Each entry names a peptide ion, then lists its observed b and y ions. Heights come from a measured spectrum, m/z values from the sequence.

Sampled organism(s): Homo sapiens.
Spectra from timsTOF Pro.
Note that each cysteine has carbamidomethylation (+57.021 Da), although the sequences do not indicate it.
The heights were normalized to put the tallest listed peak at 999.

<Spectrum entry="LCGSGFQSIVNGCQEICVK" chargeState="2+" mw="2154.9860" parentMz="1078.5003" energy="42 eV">
<mzs>406.212 622.265 950.440 1049.508 1206.561 1220.573 1406.677 1681.804</mzs>
<intensities>850 425 191 234 383 191 999 489</intensities>
<annotation>"y3" "b6" "b9" "b10" "y10" "b12" "y12" "y14"</annotation>
</Spectrum>

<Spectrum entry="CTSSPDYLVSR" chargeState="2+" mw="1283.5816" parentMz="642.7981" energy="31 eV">
<mzs>349.118 361.219 637.367 849.446 936.479 1023.511</mzs>
<intensities>586 999 451 336 86 653</intensities>
<annotation>"b3" "y3" "y5" "y7" "y8" "y9"</annotation>
</Spectrum>

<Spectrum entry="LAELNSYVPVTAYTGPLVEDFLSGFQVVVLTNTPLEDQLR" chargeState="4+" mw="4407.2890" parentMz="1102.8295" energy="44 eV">
<mzs>531.289 541.298 660.331 773.415 870.468 890.462 971.516 1085.559 1086.583 1186.606 1187.631 1258.668 1260.653 1299.690 1398.759 1421.731 1494.290 1497.827 1522.779 1579.800</mzs>
<intensities>931 575 123 397 123 890 301 999 274 123 287 944 999 137 465 561 123 137 479 410</intensities>
<annotation>"y4" "b5" "y5" "y6" "y7" "b8" "y8" "y9" "b10" "y10" "b11" "b12" "y22^2" "y11" "y12" "b13" "y27^2" "y13" "b14" "b15"</annotation>
</Spectrum>

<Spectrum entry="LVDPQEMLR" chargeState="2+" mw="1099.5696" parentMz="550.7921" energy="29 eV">
<mzs>328.187 419.243 548.286 676.345 773.397 888.424 987.493</mzs>
<intensities>831 313 442 412 999 511 374</intensities>
<annotation>"b3" "y3" "y4" "y5" "y6" "y7" "y8"</annotation>
</Spectrum>

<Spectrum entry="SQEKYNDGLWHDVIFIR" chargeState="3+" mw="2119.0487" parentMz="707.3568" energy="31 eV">
<mzs>450.259 543.298 628.351 647.424 685.864 737.323 762.451 824.418 888.465 899.510 952.986</mzs>
<intensities>999 143 318 187 203 187 176 165 154 170 181</intensities>
<annotation>"y7^2" "y8^2" "y10^2" "y5" "y11^2" "b12^2" "y6" "y13^2" "y14^2" "y7" "y15^2"</annotation>
</Spectrum>

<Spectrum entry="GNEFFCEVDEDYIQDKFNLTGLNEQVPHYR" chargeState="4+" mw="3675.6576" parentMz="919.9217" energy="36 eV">
<mzs>286.651 301.114 336.185 448.183 572.294 595.251 671.362 755.282 799.421 844.431 884.324 908.479 965.992 983.393 1030.021 1042.506 1086.563 1098.420 1168.095 1261.544 1342.489 1347.643 1397.178 1461.699 1615.248</mzs>
<intensities>999 755 546 825 116 465 116 337 546 314 488 604 314 372 360 105 883 325 256 685 139 349 383 418 105</intensities>
<annotation>"y4^2" "b3" "y5^2" "b4" "y4" "b5" "y5" "b6" "y6" "y14^2" "b7" "y15^2" "y16^2" "b8" "y17^2" "y8" "y18^2" "b9" "y19^2" "b21^2" "b11" "y22^2" "y23^2" "y24^2" "y26^2"</annotation>
</Spectrum>